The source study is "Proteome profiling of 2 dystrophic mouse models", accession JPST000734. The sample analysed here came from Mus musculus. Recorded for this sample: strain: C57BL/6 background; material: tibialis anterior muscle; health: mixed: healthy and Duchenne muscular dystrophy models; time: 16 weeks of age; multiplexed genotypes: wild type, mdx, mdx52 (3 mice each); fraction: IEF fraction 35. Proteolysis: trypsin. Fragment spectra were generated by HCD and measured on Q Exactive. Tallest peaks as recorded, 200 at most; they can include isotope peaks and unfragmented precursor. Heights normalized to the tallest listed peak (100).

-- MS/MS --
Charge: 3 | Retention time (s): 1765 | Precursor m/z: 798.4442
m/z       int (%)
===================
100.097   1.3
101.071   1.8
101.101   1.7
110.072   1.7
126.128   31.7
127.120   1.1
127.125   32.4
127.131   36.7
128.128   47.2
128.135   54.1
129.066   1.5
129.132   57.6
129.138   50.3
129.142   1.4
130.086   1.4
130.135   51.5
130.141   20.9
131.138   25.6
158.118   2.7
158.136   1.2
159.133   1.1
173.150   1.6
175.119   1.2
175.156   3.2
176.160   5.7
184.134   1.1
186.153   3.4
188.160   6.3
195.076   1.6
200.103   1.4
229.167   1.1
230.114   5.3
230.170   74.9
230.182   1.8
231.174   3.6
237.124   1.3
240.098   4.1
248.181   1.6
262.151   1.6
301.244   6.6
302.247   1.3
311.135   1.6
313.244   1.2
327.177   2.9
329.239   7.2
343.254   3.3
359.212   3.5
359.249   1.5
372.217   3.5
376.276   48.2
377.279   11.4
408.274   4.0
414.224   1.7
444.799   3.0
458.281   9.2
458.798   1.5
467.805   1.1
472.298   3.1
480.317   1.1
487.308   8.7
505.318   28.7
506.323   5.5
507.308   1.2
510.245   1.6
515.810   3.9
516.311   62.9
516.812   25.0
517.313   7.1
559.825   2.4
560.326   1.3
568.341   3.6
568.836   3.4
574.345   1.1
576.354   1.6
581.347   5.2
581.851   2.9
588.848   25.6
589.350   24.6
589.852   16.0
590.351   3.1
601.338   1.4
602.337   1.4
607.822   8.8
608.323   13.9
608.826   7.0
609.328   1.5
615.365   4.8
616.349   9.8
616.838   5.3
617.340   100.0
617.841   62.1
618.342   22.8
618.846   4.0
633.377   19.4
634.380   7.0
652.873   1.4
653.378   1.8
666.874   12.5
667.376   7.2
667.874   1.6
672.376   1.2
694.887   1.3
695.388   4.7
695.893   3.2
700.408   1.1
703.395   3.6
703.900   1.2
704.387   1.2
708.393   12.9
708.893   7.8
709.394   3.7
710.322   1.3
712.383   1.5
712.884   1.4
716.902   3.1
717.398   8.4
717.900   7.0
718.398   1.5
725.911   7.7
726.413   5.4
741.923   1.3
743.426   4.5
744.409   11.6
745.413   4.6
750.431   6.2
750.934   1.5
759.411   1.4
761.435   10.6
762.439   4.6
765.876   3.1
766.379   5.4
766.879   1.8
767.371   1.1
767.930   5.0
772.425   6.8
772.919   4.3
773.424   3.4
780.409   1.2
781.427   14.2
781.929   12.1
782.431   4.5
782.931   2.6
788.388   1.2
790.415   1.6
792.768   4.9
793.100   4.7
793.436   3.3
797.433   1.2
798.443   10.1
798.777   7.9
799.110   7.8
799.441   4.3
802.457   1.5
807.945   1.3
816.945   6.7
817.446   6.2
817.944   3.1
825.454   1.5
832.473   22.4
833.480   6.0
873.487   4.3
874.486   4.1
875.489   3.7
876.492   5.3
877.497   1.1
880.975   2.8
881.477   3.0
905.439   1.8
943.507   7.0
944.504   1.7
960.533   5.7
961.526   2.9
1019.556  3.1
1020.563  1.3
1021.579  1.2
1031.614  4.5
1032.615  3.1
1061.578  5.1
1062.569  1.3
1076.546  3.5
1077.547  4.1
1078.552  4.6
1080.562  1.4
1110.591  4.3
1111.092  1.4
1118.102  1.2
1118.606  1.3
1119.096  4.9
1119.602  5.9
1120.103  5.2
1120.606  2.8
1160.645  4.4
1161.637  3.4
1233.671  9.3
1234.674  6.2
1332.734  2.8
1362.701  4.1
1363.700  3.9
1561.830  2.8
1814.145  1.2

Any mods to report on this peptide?
Yes, record a TMT 6/10/11-plex tag on the N-terminus, a TMT 6/10/11-plex tag on K3 and a TMT 6/10/11-plex tag on K15.

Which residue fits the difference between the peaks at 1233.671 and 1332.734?
With a residue mass of 99.068, valine (V) matches the gap of 99.063.

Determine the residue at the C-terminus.
It is lysine (K).

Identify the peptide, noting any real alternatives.
[+229.1629]-VEK[+229.1629]TDSDVTQAQQEK[+229.1629] [confident, 99%]

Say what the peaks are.
| m/z | ion |
|---|---|
| 101.071 | imm Q |
| 126.128 | tag reporter |
| 127.120 | tag reporter |
| 127.125 | tag reporter |
| 127.131 | tag reporter |
| 128.128 | tag reporter |
| 128.135 | tag reporter |
| 129.132 | tag reporter |
| 129.138 | tag reporter |
| 129.142 | tag reporter |
| 130.135 | tag reporter |
| 130.141 | tag reporter |
| 131.138 | tag reporter |
| 200.103 | QA internal |
| 230.114 | TQ internal |
| 230.170 | cleaved tag |
| 231.174 | cleaved tag isotope |
| 301.244 | a1 |
| 302.247 | a1 isotope |
| 329.239 | b1 |
| 359.249 | y1-NH3 |
| 372.217 | y4-H2O++ |
| 376.276 | y1 |
| 377.279 | y1 isotope |
| 408.274 | b3++ |
| 458.281 | b2 |
| 458.798 | b4++ |
| 487.308 | y2-H2O |
| 505.318 | y2 |
| 506.323 | y2 isotope |
| 507.308 | b5-H2O++ |
| 516.311 | b5++ |
| 516.812 | b5++ isotope |
| 517.313 | b5++ 2nd isotope |
| 559.825 | b6++ |
| 560.326 | b6++ isotope |
| 615.365 | y3-H2O |
| 616.349 | y3-NH3 |
| 617.340 | b7++ |
| 617.841 | b7++ isotope |
| 618.342 | b7++ 2nd isotope |
| 618.846 | b7++ 3rd isotope |
| 633.377 | y3 |
| 634.380 | y3 isotope |
| 666.874 | b8++ |
| 667.376 | b8++ isotope |
| 667.874 | b8++ 2nd isotope |
| 708.393 | b9-H2O++ |
| 708.893 | b9-H2O++ isotope |
| 709.394 | b9-H2O++ 2nd isotope |
| 717.398 | b9++ |
| 717.900 | b9++ isotope |
| 718.398 | b9++ 2nd isotope |
| 743.426 | y4-H2O |
| 744.409 | y4-NH3 |
| 745.413 | y4-NH3 isotope |
| 761.435 | y4 |
| 762.439 | y4 isotope |
| 772.425 | b10-H2O++ |
| 781.427 | b10++ |
| 781.929 | b10++ isotope |
| 782.431 | b10++ 2nd isotope |
| 782.931 | b10++ 3rd isotope |
| 792.768 | parent-NH3+++ |
| 793.100 | parent-NH3+++ isotope |
| 793.436 | parent-NH3+++ 2nd isotope |
| 798.443 | parent+++ |
| 798.777 | parent+++ isotope |
| 799.110 | parent+++ 2nd isotope |
| 799.441 | parent+++ 3rd isotope |
| 807.945 | b11-H2O++ |
| 816.945 | b11++ |
| 817.446 | b11++ isotope |
| 817.944 | b11++ 2nd isotope |
| 832.473 | y5 |
| 833.480 | y5 isotope |
| 880.975 | b12++ |
| 881.477 | b12++ isotope |
| 943.507 | y6-NH3 |
| 944.504 | y6-NH3 isotope |
| 960.533 | y6 |
| 1031.614 | b5 |
| 1032.615 | b5 isotope |
| 1061.578 | y7 |
| 1160.645 | y8 |
| 1233.671 | b7 |
| 1234.674 | b7 isotope |
| 1332.734 | b8 |
| 1362.701 | y10 |
| 1363.700 | y10 isotope |

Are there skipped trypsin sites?
1 skipped, after K3.

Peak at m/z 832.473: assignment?
Ion y5 is the peak at m/z 832.473: the last 5 residues (AQQEK), charge 1+.

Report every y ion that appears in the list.
y1, y2, y3, y4, y5, y6, y7, y8 and y10.

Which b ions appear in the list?
b1, b2, b3, b4, b5, b6, b7, b8, b9, b10, b11 and b12.